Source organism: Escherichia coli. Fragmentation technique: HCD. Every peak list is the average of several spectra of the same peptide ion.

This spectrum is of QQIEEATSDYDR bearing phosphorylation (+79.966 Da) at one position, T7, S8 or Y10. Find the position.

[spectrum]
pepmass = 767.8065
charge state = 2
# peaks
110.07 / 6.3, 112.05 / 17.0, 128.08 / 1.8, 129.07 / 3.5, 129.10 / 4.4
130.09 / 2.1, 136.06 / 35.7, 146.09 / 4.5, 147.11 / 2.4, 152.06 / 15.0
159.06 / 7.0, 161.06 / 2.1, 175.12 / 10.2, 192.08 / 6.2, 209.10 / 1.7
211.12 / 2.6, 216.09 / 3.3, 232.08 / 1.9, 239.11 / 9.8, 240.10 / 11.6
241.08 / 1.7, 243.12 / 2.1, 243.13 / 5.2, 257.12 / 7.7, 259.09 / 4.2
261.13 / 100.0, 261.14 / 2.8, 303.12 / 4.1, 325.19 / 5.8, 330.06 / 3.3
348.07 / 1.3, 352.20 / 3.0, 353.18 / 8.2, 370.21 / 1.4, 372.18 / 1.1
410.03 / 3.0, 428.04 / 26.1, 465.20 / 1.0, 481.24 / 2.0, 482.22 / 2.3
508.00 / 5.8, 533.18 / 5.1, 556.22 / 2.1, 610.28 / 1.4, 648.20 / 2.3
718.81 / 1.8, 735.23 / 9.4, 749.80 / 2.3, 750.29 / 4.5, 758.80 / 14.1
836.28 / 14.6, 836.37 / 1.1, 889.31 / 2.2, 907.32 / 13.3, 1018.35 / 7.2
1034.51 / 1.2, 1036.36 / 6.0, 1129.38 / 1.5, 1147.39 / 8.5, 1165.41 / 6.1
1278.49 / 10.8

The peptide is QQIEEATSDY(ph)DR, with the modification on Y10. Fits Y10, not S8: y3 at 533.18 and y4 at 648.20. Y10, not T7, is consistent with y3 at 533.18, y4 at 648.20 and y5 at 735.23.

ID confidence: 99%
Marked peaks:
175.12: y1
239.11: b2-H2O
240.10: b2-NH3
257.12: b2
352.20: b3-H2O
353.18: b3-NH3
370.21: b3
372.18: internal IEE
481.24: b4-H2O
482.22: b4-NH3
533.18: y3
610.28: b5-H2O
648.20: y4
735.23: y5
758.80: parent-H2O++
836.28: y6
889.31: y7-H2O
907.32: y7
1018.35: y8-H2O
1036.36: y8
1147.39: y9-H2O
1165.41: y9
1278.49: y10